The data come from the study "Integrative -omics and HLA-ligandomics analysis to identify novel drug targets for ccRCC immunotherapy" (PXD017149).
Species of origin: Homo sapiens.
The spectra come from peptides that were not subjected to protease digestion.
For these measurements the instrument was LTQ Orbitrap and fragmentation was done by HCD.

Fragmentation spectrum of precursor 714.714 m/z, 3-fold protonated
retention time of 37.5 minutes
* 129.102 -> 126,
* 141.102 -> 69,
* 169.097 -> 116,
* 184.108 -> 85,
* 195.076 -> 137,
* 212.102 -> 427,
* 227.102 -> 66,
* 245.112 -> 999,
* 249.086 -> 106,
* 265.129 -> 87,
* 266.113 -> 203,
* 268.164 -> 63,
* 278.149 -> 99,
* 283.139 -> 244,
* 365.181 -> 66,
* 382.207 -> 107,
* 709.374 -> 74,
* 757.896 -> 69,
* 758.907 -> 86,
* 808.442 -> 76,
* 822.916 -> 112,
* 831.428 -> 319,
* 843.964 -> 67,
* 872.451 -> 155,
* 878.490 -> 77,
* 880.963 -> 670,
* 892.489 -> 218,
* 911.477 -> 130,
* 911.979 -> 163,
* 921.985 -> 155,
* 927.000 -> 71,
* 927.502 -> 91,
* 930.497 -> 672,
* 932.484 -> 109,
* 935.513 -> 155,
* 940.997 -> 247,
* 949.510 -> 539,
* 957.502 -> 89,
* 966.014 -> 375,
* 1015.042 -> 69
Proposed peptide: NPAVVFVTRKNRQVCANPE
Certainty: probable
Modifications: none; Chemical formula: C92H152N30O27S; Theoretical neutral mass: 2141.1164 Da; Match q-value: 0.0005; Organism: Homo sapiens; Precursor neutral mass: 2141.120 Da; Order not shown by the fragments: N1-P2, V7-A16, P18-E19
Ion assignments:
245.112 y2 +PE
757.896 y13 2+
831.428 y14 2+ +F
880.963 y15 2+ +V
930.497 y16 2+ +V
966.014 y17 2+ +A
212.102 b2 +NP
283.139 b3 +A
382.207 b4 +V
892.489 b16 2+
949.510 b17 2+ +N
227.102 y2-H2O
822.916 y14-NH3 2+
872.451 y15-NH3 2+
921.985 y16-NH3 2+
957.502 y17-NH3 2+
195.076 b2-NH3
265.129 b3-H2O
266.113 b3-NH3
365.181 b4-NH3
940.997 b17-NH3 2+
184.108 a2
141.102 int(PA-CO)
169.097 int(PA)
268.164 int(PAV)